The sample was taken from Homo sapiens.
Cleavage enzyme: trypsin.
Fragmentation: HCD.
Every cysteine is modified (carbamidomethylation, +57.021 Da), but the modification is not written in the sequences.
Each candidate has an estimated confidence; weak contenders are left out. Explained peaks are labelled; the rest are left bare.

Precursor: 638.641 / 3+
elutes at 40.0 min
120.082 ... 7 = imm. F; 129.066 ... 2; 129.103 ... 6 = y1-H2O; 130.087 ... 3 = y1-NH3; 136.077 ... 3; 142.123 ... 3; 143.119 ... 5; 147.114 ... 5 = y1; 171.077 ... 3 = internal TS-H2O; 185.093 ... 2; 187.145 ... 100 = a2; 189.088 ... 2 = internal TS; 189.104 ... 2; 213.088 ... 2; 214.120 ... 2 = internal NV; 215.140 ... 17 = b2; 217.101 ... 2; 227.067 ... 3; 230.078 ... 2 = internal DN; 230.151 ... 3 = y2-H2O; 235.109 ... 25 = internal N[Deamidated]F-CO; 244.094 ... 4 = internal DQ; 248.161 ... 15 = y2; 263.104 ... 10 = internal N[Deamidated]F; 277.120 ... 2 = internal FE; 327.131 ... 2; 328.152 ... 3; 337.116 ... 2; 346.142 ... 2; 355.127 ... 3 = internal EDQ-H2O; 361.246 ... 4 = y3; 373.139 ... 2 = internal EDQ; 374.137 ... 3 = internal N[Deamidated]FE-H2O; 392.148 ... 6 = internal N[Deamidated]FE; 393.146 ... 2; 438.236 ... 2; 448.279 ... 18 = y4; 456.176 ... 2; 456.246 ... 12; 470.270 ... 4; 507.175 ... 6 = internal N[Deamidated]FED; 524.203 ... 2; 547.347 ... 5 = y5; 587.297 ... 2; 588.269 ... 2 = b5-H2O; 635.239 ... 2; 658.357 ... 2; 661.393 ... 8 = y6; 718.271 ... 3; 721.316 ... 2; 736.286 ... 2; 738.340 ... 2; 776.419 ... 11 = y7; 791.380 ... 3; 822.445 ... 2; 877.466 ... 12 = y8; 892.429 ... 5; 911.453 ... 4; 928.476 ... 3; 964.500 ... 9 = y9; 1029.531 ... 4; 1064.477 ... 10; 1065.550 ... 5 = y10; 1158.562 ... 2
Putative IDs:
  TLN[Deamidated]FEDQTSTDNVSITK (0.90)
  TLNFEDQ[Deamidated]TSTDNVSITK (0.05)
The peaks do not settle the modification site.
Modified residues: deamidation on N3; Elemental formula: C80H128N20O34; Explained intensity: 75%; Bond coverage: 11 of 16; Protein match: Zinc finger C3H1 domain-containing protein (ZFC3H1, O60293); Protein's organism: Homo sapiens; Precursor neutral mass: 1912.901 Da; Residues the ladder does not order: T1-L2, N3-Q7